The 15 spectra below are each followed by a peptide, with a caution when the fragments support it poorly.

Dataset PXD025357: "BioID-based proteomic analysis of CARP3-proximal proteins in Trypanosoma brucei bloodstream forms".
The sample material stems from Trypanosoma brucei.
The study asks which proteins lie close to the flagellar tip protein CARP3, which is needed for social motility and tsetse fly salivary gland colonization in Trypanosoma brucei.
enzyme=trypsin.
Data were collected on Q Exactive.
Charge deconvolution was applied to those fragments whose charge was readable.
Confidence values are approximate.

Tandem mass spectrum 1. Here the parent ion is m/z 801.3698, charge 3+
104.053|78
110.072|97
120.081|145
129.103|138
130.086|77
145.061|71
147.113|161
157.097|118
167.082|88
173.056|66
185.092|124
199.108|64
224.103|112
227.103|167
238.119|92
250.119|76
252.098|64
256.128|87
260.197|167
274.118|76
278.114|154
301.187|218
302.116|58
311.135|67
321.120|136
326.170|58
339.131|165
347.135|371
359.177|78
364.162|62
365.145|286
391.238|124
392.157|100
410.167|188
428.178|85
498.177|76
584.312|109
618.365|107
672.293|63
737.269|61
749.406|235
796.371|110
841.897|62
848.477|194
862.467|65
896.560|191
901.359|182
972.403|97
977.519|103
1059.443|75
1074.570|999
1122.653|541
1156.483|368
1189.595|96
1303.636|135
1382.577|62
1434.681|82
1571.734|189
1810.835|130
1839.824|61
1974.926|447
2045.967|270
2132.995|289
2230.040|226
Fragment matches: 104.053 imm. M, 110.072 imm. H, 120.081 imm. F, 129.103 y1-18, 130.086 y1-17, 145.061 a2, 147.113 y1, 157.097 internal PS-28, 167.082 internal PS-18, 173.056 b2, 185.092 internal PS, 199.108 internal PE-28, 227.103 internal PE, 238.119 internal PSA-18, 252.098 b3-18, 256.128 internal PSA, 260.197 y2, 326.170 internal PEV, 339.131 b4-18, 359.177 internal MNL, 391.238 y3, 410.167 b5-18, 428.178 b5, 498.177 internal HMND, 618.365 y5, 749.406 y6, 841.897 y14-17(2+), 848.477 y7, 977.519 y8, 1074.570 y9, 1189.595 y10, 1303.636 y11, 1434.681 y12, 1571.734 y13, 1810.835 y15-17, 1974.926 y16, 2045.967 y17, 2132.995 y18, 2230.040 y19
Sequence: N[+0.9840]GPSAFQQHMNDPEVMNLMLK (confidence 98%)

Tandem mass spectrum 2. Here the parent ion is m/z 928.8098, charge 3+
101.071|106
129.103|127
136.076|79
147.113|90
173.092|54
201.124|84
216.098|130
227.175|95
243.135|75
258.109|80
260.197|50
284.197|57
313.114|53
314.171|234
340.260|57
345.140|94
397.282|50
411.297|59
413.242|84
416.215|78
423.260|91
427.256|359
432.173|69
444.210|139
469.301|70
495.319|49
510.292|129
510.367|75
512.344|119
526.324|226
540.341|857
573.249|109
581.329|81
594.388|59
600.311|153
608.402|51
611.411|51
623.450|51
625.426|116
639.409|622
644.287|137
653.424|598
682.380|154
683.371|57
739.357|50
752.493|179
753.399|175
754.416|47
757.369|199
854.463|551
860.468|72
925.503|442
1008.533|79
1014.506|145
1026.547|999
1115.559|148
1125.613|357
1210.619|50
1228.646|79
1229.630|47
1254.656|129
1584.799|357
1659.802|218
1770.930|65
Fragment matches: 101.071 imm. Q, 129.103 y1-18, 136.076 imm. Y, 147.113 y1, 173.092 internal TA, 201.124 internal LS, 216.098 internal SQ, 243.135 internal LE, 258.109 internal QE, 260.197 y2, 313.114 b4-18, 314.171 internal LEA, 345.140 internal SQE, 416.215 a5, 423.260 y3, 427.256 internal LEAL, 432.173 internal SSQE, 444.210 b5, 510.292 y4, 573.249 b6, 581.329 y5, 644.287 b7, 682.380 y6, 739.357 b8-18, 757.369 b8, 854.463 y8, 925.503 y9, 1008.533 y10-18, 1014.506 b10, 1026.547 y10, 1115.559 b11, 1125.613 y11, 1210.619 b12-18, 1228.646 b12, 1254.656 y12, 1659.802 b16, 1770.930 y17
Sequence: ADSGLEALKQ[+0.9840]TLSSQEVTATATASYLK (confidence 95%)

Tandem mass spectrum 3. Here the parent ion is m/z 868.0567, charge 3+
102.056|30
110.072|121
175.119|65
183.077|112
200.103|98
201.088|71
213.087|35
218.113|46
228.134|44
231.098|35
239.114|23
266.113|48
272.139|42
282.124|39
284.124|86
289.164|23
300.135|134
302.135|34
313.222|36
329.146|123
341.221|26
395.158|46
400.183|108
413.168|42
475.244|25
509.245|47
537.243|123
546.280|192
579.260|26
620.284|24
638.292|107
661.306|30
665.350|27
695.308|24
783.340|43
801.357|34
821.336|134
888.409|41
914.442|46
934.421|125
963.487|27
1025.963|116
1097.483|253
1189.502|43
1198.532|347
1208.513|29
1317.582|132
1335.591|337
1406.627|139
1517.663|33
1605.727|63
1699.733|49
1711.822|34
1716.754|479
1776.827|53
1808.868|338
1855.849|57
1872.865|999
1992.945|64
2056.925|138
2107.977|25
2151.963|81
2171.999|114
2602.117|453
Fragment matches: 102.056 a1, 175.119 y1, 183.077 b2-18, 201.088 b2, 284.124 b3-18, 302.135 b3, 413.168 b4-18, 579.260 y4, 665.350 internal PPELLD, 888.409 y15(2+), 1208.513 y10, 1711.822 y15-64, 1808.868 y16-64, 1855.849 y16-17, 1872.865 y16, 2056.925 y17-18, 2151.963 b19, 2171.999 y18
Sequence: EATEPW[+15.9949]PPELLDAADKEDQM[+15.9949]ER (confidence 35%)

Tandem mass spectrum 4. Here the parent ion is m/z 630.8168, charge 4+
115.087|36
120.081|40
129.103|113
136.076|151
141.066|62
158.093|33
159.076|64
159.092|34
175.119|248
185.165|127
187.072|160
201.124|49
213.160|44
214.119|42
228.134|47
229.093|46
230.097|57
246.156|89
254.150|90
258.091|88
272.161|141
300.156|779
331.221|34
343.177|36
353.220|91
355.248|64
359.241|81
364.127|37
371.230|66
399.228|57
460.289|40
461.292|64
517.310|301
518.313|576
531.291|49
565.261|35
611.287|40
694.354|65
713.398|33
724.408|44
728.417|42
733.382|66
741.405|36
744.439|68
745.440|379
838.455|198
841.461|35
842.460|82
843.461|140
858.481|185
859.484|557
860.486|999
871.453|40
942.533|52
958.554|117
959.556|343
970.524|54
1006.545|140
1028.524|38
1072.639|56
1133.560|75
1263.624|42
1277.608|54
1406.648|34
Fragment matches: 136.076 imm. Y, 158.093 y1-17, 175.119 y1, 246.156 b5-18(2+), 331.221 y2, 355.248 b3, 724.408 b7, 1277.608 y10, 1406.648 y11
Sequence: RVVPGTNYNLEIQC[+71.0371]GMIDDRR (confidence 25%)

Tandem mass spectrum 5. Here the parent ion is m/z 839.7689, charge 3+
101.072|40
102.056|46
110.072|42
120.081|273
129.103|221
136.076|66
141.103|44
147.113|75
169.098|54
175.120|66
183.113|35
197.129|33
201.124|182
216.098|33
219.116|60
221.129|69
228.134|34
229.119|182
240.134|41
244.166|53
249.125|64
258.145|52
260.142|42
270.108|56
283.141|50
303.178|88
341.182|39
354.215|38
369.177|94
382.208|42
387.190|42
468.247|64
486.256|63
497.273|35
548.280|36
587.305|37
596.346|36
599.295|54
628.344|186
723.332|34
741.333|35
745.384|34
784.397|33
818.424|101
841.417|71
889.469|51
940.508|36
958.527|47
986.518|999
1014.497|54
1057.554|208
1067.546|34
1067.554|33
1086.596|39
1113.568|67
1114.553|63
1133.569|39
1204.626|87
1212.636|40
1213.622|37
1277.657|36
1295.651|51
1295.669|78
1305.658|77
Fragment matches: 102.056 imm. E, 120.081 imm. F, 129.103 y1-18, 141.103 internal AP-28, 147.113 y1, 169.098 internal AP, 201.124 a2, 221.129 internal TF-28, 229.119 b2, 240.134 internal APA, 249.125 internal TF, 258.145 internal TGV, 260.142 internal MK, 270.108 internal PGD, 283.141 internal PAN, 369.177 b4-18, 382.208 internal PANV, 387.190 b4, 468.247 b5-18, 486.256 b5, 548.280 b11-18(2+), 587.305 y5-18, 599.295 b6-18, 745.384 b7, 818.424 y7, 889.469 y8, 986.518 y9, 1014.497 b10, 1057.554 y10, 1113.568 b11, 1204.626 y11, 1212.636 b12, 1295.669 b13-18, 1305.658 y12
Sequence: VETGVMKPGDVVTFAPANVT[+27.9949]TEVK (confidence 45%); VETGVMKPGDVVTFAPANVTT[+27.9949]EVK (confidence 45%)
The site of the modification is ambiguous.

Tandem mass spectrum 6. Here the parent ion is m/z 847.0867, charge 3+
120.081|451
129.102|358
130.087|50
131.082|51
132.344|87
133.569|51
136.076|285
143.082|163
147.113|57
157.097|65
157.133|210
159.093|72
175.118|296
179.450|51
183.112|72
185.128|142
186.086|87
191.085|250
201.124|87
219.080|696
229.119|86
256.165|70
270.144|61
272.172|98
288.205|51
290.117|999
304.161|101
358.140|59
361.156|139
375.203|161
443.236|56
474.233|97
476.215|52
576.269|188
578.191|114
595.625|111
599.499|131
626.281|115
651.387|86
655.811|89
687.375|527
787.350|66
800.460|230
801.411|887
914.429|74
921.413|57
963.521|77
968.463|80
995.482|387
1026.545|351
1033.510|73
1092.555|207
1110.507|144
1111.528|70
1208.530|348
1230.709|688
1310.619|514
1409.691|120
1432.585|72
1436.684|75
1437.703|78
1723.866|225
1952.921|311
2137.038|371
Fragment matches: 157.133 internal AI-28, 175.118 y1, 183.112 internal SI-18, 185.128 internal AI, 191.085 a2, 201.124 internal SI, 219.080 b2, 229.119 internal IN[+0.9840], 256.165 internal AIA, 290.117 b3, 304.161 y2, 474.233 b5, 655.811 y12(2+), 801.411 y7, 968.463 y18-17(2+), 995.482 y9, 1033.510 y19(2+), 1110.507 y10, 1310.619 y12, 1409.691 y13, 1723.866 y16, 1952.921 y18, 2137.038 y20
Sequence: SMAIAIN[+0.9840]NSNLVSIDGHPVTAEER (confidence 40%); SMAIAINN[+0.9840]SNLVSIDGHPVTAEER (confidence 40%); SMAIAINNSN[+0.9840]LVSIDGHPVTAEER (confidence 20%)
The site of the modification is ambiguous.

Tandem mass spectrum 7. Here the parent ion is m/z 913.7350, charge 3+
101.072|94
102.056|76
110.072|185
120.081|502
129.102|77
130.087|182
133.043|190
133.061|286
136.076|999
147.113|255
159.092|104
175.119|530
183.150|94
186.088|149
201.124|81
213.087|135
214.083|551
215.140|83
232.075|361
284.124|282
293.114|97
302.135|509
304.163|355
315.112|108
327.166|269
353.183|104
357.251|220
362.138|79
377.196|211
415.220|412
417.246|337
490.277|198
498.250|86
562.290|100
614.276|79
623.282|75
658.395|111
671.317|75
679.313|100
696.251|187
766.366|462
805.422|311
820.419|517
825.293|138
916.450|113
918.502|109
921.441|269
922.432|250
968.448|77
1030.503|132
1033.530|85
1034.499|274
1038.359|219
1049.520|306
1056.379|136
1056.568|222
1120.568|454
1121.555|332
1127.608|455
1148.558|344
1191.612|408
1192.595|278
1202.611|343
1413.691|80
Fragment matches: 101.072 imm. Q, 102.056 imm. E, 133.043 a1, 136.076 imm. Y, 175.119 y1, 304.163 y2, 417.246 y3, 658.395 y5, 696.251 b5, 805.422 y6, 825.293 b6, 918.502 y7, 1033.530 y8, 1038.359 b9-18, 1056.379 b9, 1056.568 y9-64, 1120.568 y9, 1127.608 y10-64, 1191.612 y10
Sequence: C[+57.0215]MQM[+31.9898]LESGSYESIASDLM[+15.9949]QLIER (confidence 55%); C[+57.0215]M[+31.9898]QMLESGSYESIASDLM[+15.9949]QLIER (confidence 30%)
The site of the modification is ambiguous.

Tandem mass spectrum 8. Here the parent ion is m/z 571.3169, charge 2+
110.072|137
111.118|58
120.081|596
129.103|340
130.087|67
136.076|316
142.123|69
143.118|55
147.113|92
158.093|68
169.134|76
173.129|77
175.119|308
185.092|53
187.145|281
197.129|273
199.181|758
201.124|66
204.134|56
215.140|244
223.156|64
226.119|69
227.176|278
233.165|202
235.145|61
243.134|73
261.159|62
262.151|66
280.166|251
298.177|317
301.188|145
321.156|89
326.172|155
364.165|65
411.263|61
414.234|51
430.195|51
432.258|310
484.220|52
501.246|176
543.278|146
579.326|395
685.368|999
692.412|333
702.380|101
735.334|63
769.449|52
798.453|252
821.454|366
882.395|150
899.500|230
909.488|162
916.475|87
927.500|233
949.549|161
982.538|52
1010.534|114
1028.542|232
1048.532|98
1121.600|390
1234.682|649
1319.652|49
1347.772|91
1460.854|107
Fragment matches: 136.076 imm. Y, 158.093 y1-17, 175.119 y1, 187.145 a2, 197.129 b2-18, 215.140 b2, 321.156 y2-17, 326.172 b3-18, 484.220 y3-17, 501.246 y3, 685.368 y5, 798.453 y6, 909.488 y7-18, 927.500 y7, 1010.534 y8-18, 1028.542 y8
Sequence: LTT[+27.9949]ILAYYR (confidence 85%)

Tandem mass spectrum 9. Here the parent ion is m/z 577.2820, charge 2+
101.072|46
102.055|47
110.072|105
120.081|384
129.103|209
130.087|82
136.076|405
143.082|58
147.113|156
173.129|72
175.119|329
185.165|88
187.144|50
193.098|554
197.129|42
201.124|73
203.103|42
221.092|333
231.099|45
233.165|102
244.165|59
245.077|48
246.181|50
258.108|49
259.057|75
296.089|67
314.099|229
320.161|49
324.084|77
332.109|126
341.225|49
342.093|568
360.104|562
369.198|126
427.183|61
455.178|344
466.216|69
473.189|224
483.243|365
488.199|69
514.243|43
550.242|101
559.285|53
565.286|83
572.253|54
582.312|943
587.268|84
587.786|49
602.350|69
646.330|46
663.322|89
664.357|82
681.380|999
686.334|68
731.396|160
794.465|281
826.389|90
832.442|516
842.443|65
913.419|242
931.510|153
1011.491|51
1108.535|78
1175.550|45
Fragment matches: 110.072 imm. H, 175.119 y1, 259.057 b2, 332.109 a3, 342.093 b3-18, 360.104 b3, 369.198 y3, 455.178 b4-18, 466.216 y4-17, 473.189 b4, 483.243 y4, 565.286 y5-17, 572.253 b5, 582.312 y5, 664.357 y6-17, 681.380 y6, 794.465 y7
Sequence: [+27.9949]-DDTLVVNGHR (confidence 85%)

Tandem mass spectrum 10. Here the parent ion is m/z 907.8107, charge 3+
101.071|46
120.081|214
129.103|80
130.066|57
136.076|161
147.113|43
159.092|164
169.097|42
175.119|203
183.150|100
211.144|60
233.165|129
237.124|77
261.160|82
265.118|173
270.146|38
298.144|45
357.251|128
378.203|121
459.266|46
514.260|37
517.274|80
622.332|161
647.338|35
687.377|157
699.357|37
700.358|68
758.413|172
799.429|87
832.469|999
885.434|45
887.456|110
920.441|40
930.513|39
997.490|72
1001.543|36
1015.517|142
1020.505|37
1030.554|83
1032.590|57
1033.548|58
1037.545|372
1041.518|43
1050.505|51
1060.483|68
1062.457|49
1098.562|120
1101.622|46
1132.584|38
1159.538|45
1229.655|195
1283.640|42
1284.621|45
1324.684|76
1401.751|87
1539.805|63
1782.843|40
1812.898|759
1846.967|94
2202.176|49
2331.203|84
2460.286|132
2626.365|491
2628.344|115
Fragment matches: 101.071 imm. Q, 120.081 imm. F, 136.076 imm. Y, 175.119 y1, 233.165 a2, 261.160 b2, 270.146 internal TPA, 459.266 y4, 622.332 y5, 832.469 y7, 1030.554 b8, 1032.590 y9, 1324.684 y11, 1846.967 y16, 2202.176 y19, 2331.203 y20, 2460.286 y21
Sequence: LFEEELIRPTPAEYSLPIYGVQR selected as M+1 (confidence 35%)

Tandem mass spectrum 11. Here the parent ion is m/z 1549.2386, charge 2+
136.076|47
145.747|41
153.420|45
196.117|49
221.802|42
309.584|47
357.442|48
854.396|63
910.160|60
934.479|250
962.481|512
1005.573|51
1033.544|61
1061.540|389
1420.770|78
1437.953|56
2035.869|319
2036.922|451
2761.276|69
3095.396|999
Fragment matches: 136.076 imm. Y, 854.396 y7, 934.479 a9, 962.481 b9, 1033.544 a10, 1061.540 b10, 2036.922 y17
Sequence: YVSFLSAGHVPTTEFLSN[+0.9840]YESESYVNR (confidence 30%); YVSFLSAGHVPTTEFLSNYESESYVNR selected as M+1 (confidence 25%)
Deamidation and a 13C precursor both add about 1 Da.

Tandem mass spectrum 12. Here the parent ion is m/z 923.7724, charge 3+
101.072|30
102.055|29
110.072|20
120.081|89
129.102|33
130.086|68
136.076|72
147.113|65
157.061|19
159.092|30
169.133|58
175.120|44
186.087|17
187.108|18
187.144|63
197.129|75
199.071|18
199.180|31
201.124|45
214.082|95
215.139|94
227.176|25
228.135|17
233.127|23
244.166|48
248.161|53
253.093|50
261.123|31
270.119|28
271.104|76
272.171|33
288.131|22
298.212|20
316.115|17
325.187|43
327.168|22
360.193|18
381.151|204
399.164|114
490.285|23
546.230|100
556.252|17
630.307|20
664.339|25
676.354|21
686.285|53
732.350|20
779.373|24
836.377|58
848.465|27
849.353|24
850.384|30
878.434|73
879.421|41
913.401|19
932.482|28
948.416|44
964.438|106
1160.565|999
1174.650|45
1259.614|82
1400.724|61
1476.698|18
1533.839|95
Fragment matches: 101.072 imm. Q, 102.055 imm. E, 120.081 imm. F, 129.102 y1-18, 130.086 y1-17, 136.076 imm. Y, 147.113 y1, 157.061 b1, 169.133 internal VP-28, 186.087 a2, 187.144 internal IT-28, 197.129 internal VP, 201.124 internal VT, 214.082 b2, 215.139 internal IT, 228.135 internal NL, 248.161 y2, 253.093 b3-18, 271.104 b3, 316.115 internal ADE, 325.187 internal PVQ, 381.151 b4-18, 399.164 b4, 490.285 y4, 546.230 b5, 556.252 internal PVQC[+57.0215]A, 676.354 y6, 686.285 b7-18, 836.377 y7, 849.353 b8-18, 948.416 b9-18, 964.438 y8, 1160.565 y10, 1259.614 y11
Sequence: [+27.9949]-QGGQFGTYVTNLSEVPVQC[+57.0215]ADEITK (confidence 90%)

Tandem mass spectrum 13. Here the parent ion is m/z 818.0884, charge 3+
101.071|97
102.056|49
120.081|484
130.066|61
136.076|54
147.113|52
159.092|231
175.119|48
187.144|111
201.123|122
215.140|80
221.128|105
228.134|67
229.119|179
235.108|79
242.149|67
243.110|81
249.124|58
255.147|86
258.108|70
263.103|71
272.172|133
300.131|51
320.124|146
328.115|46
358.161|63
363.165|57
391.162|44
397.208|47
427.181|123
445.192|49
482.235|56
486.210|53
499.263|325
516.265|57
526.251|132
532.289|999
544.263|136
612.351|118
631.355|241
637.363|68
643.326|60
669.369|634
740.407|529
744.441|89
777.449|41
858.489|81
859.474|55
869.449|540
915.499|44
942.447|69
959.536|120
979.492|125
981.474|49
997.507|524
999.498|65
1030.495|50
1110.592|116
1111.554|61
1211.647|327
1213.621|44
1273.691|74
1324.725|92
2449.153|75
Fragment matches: 101.071 imm. Q, 102.056 imm. E, 159.092 imm. W, 175.119 y1, 187.144 internal IT-28, 201.123 a2, 215.140 internal IT, 228.134 internal IN, 229.119 b2, 242.149 internal LQ, 243.110 internal NQ, 258.108 internal QE, 300.131 internal NQG, 358.161 b3, 427.181 b4-18, 445.192 b4, 482.235 y4-17, 486.210 internal NQGW, 499.263 y4, 516.265 a5, 526.251 b5-18, 544.263 b5, 612.351 y5, 643.326 b6, 669.369 y6, 740.407 y7, 869.449 y8, 942.447 b9, 979.492 y9-18, 997.507 y9, 1110.592 y10, 1211.647 y11, 1324.725 y12
Sequence: VEESVVNQGWITLQEAGINLD[-18.0106]R (confidence 85%)

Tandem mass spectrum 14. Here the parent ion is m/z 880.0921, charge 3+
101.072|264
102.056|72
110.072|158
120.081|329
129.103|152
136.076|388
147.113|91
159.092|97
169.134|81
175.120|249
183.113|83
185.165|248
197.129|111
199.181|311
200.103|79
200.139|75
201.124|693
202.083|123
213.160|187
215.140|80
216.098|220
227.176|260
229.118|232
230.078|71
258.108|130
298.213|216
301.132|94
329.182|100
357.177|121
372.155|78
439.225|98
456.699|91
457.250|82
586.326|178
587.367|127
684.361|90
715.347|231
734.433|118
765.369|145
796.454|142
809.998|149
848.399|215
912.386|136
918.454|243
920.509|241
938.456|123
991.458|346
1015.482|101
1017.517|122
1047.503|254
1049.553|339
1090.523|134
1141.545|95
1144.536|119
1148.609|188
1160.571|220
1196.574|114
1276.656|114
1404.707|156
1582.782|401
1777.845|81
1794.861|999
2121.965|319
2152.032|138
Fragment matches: 101.072 imm. Q, 102.056 imm. E, 120.081 imm. F, 136.076 imm. Y, 159.092 imm. W, 175.120 y1, 200.139 y3-17(2+), 201.124 a2, 229.118 b2, 329.182 a3, 357.177 b3, 587.367 y5, 734.433 y6, 920.509 y7, 938.456 y15(2+), 1049.553 y8, 1141.545 y18(2+), 1148.609 y9, 1196.574 y19-18(2+), 1276.656 y10
Sequence: DIQENYEQN[+0.9840]VQQVEWFGNLKR (confidence 40%); DIQENYEQNVQ[+0.9840]QVEWFGNLKR (confidence 15%); DIQENYEQ[+0.9840]NVQQVEWFGNLKR (confidence 15%); DIQENYEQNVQQ[+0.9840]VEWFGNLKR (confidence 15%)
The site of the modification is ambiguous.

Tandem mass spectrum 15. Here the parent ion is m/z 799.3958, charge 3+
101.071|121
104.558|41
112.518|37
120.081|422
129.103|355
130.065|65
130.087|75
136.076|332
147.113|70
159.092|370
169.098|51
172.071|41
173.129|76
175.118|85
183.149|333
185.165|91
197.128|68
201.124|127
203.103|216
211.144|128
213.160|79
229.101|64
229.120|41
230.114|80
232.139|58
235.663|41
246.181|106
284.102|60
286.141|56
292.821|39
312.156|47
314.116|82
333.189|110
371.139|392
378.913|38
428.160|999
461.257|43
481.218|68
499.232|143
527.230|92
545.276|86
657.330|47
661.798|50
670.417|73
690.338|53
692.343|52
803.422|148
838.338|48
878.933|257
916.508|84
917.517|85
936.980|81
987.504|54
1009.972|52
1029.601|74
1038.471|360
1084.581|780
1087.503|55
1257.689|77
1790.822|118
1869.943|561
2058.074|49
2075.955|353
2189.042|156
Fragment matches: 129.103 y1-18, 130.087 y1-17, 147.113 y1, 172.071 internal GGG, 173.129 y3(2+), 229.101 a2, 246.181 y2, 314.116 b3, 371.139 b4, 428.160 b5, 499.232 a6, 527.230 b6, 670.417 y6, 878.933 y16(2+), 1084.581 y10-17, 1869.943 y17
Sequence: C[+39.9949]IGGGVLSC[+57.0215]GLTHTAVC[+57.0215]PLDVVK (confidence 40%)